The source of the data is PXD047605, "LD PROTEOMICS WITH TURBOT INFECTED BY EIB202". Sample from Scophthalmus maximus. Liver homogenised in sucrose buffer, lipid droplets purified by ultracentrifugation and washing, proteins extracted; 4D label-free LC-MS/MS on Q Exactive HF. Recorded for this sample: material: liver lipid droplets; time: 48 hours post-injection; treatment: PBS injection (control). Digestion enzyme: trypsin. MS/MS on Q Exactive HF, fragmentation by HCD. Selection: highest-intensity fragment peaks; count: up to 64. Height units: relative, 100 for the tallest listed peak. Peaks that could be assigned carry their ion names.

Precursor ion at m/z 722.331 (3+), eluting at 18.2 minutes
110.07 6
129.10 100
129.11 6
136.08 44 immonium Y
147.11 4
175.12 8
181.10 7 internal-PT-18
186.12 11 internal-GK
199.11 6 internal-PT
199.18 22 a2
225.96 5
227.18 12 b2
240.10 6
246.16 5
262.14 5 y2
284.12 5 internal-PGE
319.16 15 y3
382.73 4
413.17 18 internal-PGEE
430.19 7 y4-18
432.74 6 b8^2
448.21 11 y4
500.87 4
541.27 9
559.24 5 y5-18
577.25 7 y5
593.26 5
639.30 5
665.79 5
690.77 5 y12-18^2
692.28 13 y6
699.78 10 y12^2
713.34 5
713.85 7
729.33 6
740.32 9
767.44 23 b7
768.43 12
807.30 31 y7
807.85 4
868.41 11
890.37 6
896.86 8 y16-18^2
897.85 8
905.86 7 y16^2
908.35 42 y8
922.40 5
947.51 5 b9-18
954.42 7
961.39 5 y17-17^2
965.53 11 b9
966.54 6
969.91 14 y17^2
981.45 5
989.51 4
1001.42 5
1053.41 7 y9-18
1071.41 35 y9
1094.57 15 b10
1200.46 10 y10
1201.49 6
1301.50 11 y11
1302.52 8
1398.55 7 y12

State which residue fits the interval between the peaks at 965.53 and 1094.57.
That is a gap of 129.04, so it matches glutamate (E) (residue mass 129.04).

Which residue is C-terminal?
Aspartate, symbol D.

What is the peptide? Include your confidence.
1) LLKPGEEPTEYTDDEEGKD 99%

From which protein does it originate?
Membrane-associated progesterone receptor component 1 (pgrmc1, A0A2U9B874), residues 159 to 177.

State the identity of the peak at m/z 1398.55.
m/z: 1398.55 | Ion: y12 | Description: the last 12 residues (PTEYTDDEEGKD), charge 1+

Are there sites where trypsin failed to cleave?
Count: 1. Location: after K18.

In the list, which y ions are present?
y2, y3, y4, y5, y6, y7, y8, y9, y10, y11, y12, y16 and y17.